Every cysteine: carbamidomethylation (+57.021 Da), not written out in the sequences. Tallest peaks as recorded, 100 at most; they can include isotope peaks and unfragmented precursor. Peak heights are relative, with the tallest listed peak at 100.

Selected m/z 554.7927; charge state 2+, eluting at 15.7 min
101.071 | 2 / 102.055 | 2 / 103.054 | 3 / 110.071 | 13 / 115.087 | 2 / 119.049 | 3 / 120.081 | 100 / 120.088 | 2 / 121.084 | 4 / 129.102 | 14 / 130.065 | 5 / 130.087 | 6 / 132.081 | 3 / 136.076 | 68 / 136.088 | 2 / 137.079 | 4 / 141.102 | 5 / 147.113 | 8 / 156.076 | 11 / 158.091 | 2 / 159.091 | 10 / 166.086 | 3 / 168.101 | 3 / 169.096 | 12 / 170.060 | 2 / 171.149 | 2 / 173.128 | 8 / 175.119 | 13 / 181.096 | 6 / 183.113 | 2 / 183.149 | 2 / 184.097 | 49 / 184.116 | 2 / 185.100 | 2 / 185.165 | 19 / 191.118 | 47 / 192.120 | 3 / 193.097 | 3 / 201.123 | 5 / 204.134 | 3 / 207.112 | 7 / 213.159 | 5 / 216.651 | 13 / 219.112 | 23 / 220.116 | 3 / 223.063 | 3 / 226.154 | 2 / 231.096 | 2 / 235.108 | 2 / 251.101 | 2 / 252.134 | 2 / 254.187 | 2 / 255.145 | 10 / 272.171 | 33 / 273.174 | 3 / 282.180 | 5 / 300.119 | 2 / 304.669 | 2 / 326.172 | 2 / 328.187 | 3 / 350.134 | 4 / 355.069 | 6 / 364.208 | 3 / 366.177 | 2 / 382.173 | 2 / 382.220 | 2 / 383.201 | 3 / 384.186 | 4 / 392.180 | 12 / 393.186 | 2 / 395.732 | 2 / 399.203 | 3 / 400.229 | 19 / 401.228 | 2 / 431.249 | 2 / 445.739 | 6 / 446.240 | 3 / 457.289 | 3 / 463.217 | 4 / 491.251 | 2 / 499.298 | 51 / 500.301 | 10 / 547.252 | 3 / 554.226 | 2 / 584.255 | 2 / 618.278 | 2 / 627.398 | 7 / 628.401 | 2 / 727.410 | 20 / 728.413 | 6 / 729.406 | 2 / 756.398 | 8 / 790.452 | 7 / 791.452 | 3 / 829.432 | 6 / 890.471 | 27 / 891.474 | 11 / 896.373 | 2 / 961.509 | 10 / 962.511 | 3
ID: FAYK[Succinyl]VQPR - high
Modified residues: succinylation on K4; Precursor mass error: -0.4 ppm; Explained intensity: 62%; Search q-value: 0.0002; From protein: Mitochondrial pyruvate carrier 1 (Mpc1, P63030); Protein positions: 69-76; Taxon: Mus musculus; Order not shown by the fragments: none
Peak identities: 101.071 -> immonium Q; 120.081 -> immonium F; 121.084 -> immonium F 13C; 136.076 -> immonium Y; 137.079 -> immonium Y 13C; 158.091 -> y(1)-NH3; 175.119 -> y(1); 191.118 -> a(2); 192.120 -> a(2) 13C; 207.112 -> internal AY-CO; 219.112 -> b(2); 220.116 -> b(2) 13C; 235.108 -> internal AY; 255.145 -> y(2)-NH3; 272.171 -> y(2); 273.174 -> y(2) 13C; 328.187 -> internal K[Succinyl]V; 364.208 -> y(5)(2+); 382.173 -> b(3); 382.220 -> y(3)-H2O; 383.201 -> y(3)-NH3; 392.180 -> internal YK[Succinyl]; 393.186 -> internal YK[Succinyl] 13C; 400.229 -> y(3); 445.739 -> y(6)(2+); 446.240 -> y(6)(2+) 13C; 463.217 -> internal AYK[Succinyl]; 491.251 -> internal YK[Succinyl]V; 499.298 -> y(4); 500.301 -> y(4) 13C; 727.410 -> y(5); 728.413 -> y(5) 13C; 890.471 -> y(6); 891.474 -> y(6) 13C; 961.509 -> y(7); 962.511 -> y(7) 13C

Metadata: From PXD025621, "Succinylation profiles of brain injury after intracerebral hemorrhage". Sample origin: Mus musculus. Experimental condition: strain: C57BL/6; material: brain tissue; treatment: sham (saline injection); time: 3 days after surgery; extract: succinyllysine-enriched peptides. The proteins had been digested by trypsin. For these measurements the instrument was Q Exactive HF and fragmentation was done by HCD.